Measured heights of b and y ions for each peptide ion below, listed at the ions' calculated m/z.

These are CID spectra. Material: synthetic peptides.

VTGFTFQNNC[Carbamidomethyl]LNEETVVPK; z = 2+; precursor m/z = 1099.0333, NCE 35
343.234	35 y3
405.213	1 b4
442.302	5 y4
506.261	3 b5
543.350	16 y5
653.329	9 b6
672.393	15 y6
708.843	1 y12(2+)
772.872	3 y13(2+)
781.388	12 b7
801.435	17 y7
895.431	16 b8
896.930	15 y15(2+)
915.478	39 y8
970.465	8 y16(2+)
998.975	39 y17(2+)
1009.474	16 b9
1028.562	17 y9
1169.504	9 b10
1188.593	26 y10
1282.589	11 b11
1302.636	43 y11
1396.631	6 b12
1416.679	54 y12
1525.674	13 b13
1544.737	34 y13
1654.717	19 b14
1691.806	25 y14
1755.764	6 b15
1792.853	10 y15
1854.833	59 b16
1953.901	100 b17

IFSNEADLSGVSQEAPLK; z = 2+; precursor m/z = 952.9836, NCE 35
348.192	1 b3
357.250	35 y3
428.287	18 y4
462.235	1 b4
508.275	1 y10(2+)
557.329	10 y5
564.817	1 y11(2+)
591.277	7 b5
622.330	1 y12(2+)
657.849	1 y13(2+)
662.314	6 b6
685.388	12 y6
722.370	1 y14(2+)
772.420	100 y7
777.341	17 b7
779.391	3 y15(2+)
822.907	17 y16(2+)
871.488	14 y8
890.425	21 b8
896.442	4 y17(2+)
928.510	72 y9
977.457	7 b9
1015.542	90 y10
1034.479	5 b10
1128.626	29 y11
1133.547	33 b11
1220.579	4 b12
1243.653	39 y12
1314.690	30 y13
1348.638	6 b13
1443.733	6 y14
1477.681	12 b14
1548.718	27 b15
1557.776	2 y15
1644.807	5 y16
1645.770	5 b16
1758.854	4 b17

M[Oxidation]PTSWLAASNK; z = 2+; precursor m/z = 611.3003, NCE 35
245.095	56 b2
261.156	9 y2
302.177	1 y6(2+)
346.143	9 b3
348.188	44 y3
395.216	4 y7(2+)
419.225	66 y4
433.175	9 b4
438.732	1 y8(2+)
489.256	5 y9(2+)
490.262	100 y5
537.783	26 y10(2+)
603.346	87 y6
619.254	3 b5
732.339	19 b6
789.425	55 y7
803.376	17 b7
874.413	18 b8
876.457	80 y8
961.445	8 b9
977.505	74 y9
1074.558	22 y10
1075.488	14 b10

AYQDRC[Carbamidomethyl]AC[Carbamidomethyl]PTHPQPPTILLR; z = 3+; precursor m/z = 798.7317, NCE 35
235.108	1 b2
288.203	1 y2
308.213	1 y5(2+)
317.651	1 b5(2+)
356.739	2 y6(2+)
363.166	1 b3
397.666	1 b6(2+)
401.287	1 y3
405.266	20 y7(2+)
433.185	1 b7(2+)
469.295	1 y8(2+)
478.193	1 b4
513.200	1 b8(2+)
514.371	3 y4
517.821	13 y9(2+)
561.726	3 b9(2+)
586.351	5 y10(2+)
612.250	3 b10(2+)
615.419	3 y5
634.294	3 b5
680.780	24 b11(2+)
685.401	10 y12(2+)
712.472	10 y6
729.306	5 b12(2+)
765.417	4 y13(2+)
793.335	2 b13(2+)
794.325	1 b6
800.935	1 y14(2+)
809.524	83 y7
841.862	1 b14(2+)
865.362	6 b7
890.388	1 b15(2+)
937.583	8 y8
959.001	1 y16(2+)
997.454	6 b17(2+)
1025.393	22 b8
1034.636	100 y9
1080.544	2 y18(2+)
1122.446	1 b9
1162.075	1 y19(2+)
1171.695	3 y10
1223.493	24 b10
1272.742	2 y11
1360.552	38 b11
1369.795	1 y12
1585.663	1 b13
1600.863	1 y14

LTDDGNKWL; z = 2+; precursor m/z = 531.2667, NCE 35
215.139	21 b2
309.174	1 y5(2+)
318.181	14 y2
330.166	4 b3
366.687	1 y6(2+)
424.201	7 y7(2+)
445.193	12 b4
446.276	8 y3
465.719	100 b8(2+)
474.725	6 y8(2+)
502.214	2 b5
560.319	3 y4
616.257	5 b6
617.341	16 y5
732.367	13 y6
744.352	28 b7
847.394	61 y7
930.432	41 b8
948.442	11 y8

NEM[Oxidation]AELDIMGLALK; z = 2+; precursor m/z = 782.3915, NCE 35
244.093	8 b2
260.197	10 y2
331.234	32 y3
373.236	7 y7(2+)
391.128	23 b3
444.318	14 y4
462.165	17 b4
487.291	4 y9(2+)
501.340	60 y5
587.331	5 y11(2+)
591.208	37 b5
632.380	53 y6
660.849	53 y12(2+)
704.292	33 b6
725.370	18 y13(2+)
745.464	36 y7
819.319	16 b7
860.491	96 y8
932.403	24 b8
973.575	100 y9
1063.443	33 b9
1102.618	70 y10
1120.465	11 b10
1173.655	69 y11
1233.549	36 b11
1304.586	22 b12
1320.690	31 y12
1417.670	15 b13

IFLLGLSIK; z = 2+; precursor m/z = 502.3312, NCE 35
147.113	2 y1
230.660	1 y4(2+)
259.171	1 y5(2+)
260.197	4 y2
261.160	37 b2
347.229	4 y3
372.255	1 y7(2+)
374.244	16 b3
445.789	2 y8(2+)
460.313	3 y4
487.328	10 b4
517.334	24 y5
544.349	2 b5
630.419	26 y6
657.433	3 b6
743.503	100 y7
744.465	22 b7
857.549	13 b8
890.571	8 y8

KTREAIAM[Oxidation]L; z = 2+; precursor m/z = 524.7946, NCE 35
230.150	1 b2
258.150	1 b4(2+)
279.137	21 y2
293.669	1 b5(2+)
350.174	20 y3
350.211	20 b6(2+)
385.730	19 b7(2+)
386.251	19 b3
410.223	4 y7(2+)
459.247	100 b8(2+)
460.747	2 y8(2+)
463.258	6 y4
534.296	2 y5
586.331	10 b5
663.338	2 y6
699.415	58 b6
770.452	43 b7
819.439	6 y7
917.487	3 b8
920.487	24 y8

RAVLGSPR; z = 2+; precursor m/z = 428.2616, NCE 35
175.119	57 y1
220.653	2 b4(2+)
228.146	9 b2
249.163	2 b5(2+)
265.158	3 y5(2+)
272.172	20 y2
327.214	24 b3
341.206	27 b7(2+)
359.204	7 y3
416.225	100 y4
440.298	18 b4
497.319	30 b5
529.309	27 y5
584.352	100 b6
628.378	54 y6
681.404	36 b7
699.415	65 y7

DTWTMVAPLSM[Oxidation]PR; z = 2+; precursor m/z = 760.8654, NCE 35
217.082	1 b2
272.172	8 y2
394.210	1 y7(2+)
403.161	3 b3
419.207	4 y3
504.209	5 b4
506.239	4 y4
509.265	1 y9(2+)
619.323	5 y5
635.249	9 b5
652.828	9 y11(2+)
703.352	14 y12(2+)
716.376	100 y6
734.318	37 b6
787.413	76 y7
805.355	38 b7
886.482	29 y8
1015.492	3 b9
1017.522	10 y9
1102.524	5 b10
1118.570	7 y10
1249.559	10 b11
1304.649	1 y11
1346.612	3 b12
1405.697	1 y12

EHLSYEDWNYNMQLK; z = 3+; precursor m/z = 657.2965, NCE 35
234.116	1 b4(2+)
260.152	15 y4(2+)
260.197	15 y2
267.109	3 b2
317.173	2 y5(2+)
380.169	6 b6(2+)
380.193	6 b3
388.255	13 y3
398.705	22 y6(2+)
437.682	6 b7(2+)
455.726	19 y7(2+)
467.225	3 b4
519.296	33 y4
530.722	34 b8(2+)
548.766	37 y8(2+)
587.744	41 b9(2+)
606.279	16 y9(2+)
630.288	11 b5
633.339	100 y5
669.275	18 b10(2+)
670.801	3 y10(2+)
726.297	23 b11(2+)
752.332	4 y11(2+)
759.331	19 b6
791.817	23 b12(2+)
795.848	4 y12(2+)
796.402	90 y6
852.390	4 y13(2+)
855.846	50 b13(2+)
874.358	41 b7
910.445	55 y7
912.388	82 b14(2+)
920.920	10 y14(2+)
1060.437	17 b8
1096.524	2 y8
1174.480	13 b9
1211.551	1 y9
1337.543	1 b10
1451.586	1 b11
1582.627	1 b12

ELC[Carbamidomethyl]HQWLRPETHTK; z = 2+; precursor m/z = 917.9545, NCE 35
385.219	5 y3
403.165	3 b3
484.226	1 b7(2+)
486.267	18 y4
540.224	7 b4
562.277	1 b8(2+)
584.317	5 y9(2+)
610.803	1 b9(2+)
615.310	2 y5
668.282	16 b5
675.325	2 b10(2+)
712.362	43 y6
725.848	3 b11(2+)
794.378	27 b12(2+)
796.891	20 y12(2+)
844.902	60 b13(2+)
854.361	100 b6
868.464	33 y7
967.445	19 b7
981.548	16 y8
1123.547	48 b8
1167.627	29 y9
1220.599	1 b9
1295.686	12 y10
1349.642	29 b10
1432.744	11 y11
1450.690	4 b11
1587.749	3 b12
1592.775	1 y12
1688.796	1 b13

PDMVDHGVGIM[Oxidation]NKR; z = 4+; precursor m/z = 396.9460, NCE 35
152.111	1 y2(2+)
175.119	2 y1
209.132	1 y3(2+)
213.087	10 b2
226.464	1 y5(3+)
245.471	1 y6(3+)
282.650	3 y4(2+)
303.214	1 y2
339.192	8 y5(2+)
343.187	26 y9(3+)
344.127	4 b3
348.145	19 b6(2+)
367.703	16 y6(2+)
376.655	48 b7(2+)
381.529	100 y10(3+)
414.552	14 y11(3+)
417.237	16 y7(2+)
417.257	16 y3
426.189	1 b8(2+)
443.196	2 b4
445.747	33 y8(2+)
454.700	5 b9(2+)
458.232	60 y12(3+)
470.888	1 b13(3+)
496.575	58 y13(3+)
511.242	4 b10(2+)
514.277	10 y9(2+)
558.223	11 b5
564.292	4 y4
571.790	14 y10(2+)
584.760	1 b11(2+)
621.325	20 y11(2+)
677.376	1 y5
695.282	1 b6
734.398	2 y6
744.358	1 y13(2+)
752.303	1 b7
833.466	1 y7
851.372	1 b8
890.488	1 y8
908.393	1 b9
1021.477	1 b10

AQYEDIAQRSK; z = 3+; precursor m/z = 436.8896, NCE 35
147.113	1 y1
195.627	1 y3(2+)
200.103	42 b2
234.145	1 y2
259.656	1 y4(2+)
363.166	4 b3
390.246	1 y3
409.230	7 y7(2+)
473.751	9 y8(2+)
492.209	1 b4
518.305	2 y4
538.262	1 b9(2+)
555.283	100 y9(2+)
581.778	1 b10(2+)
589.342	3 y5
607.236	4 b5
619.312	15 y10(2+)
702.426	1 y6
720.320	1 b6
791.357	1 b7
817.453	1 y7
919.416	1 b8
946.495	1 y8
1075.517	1 b9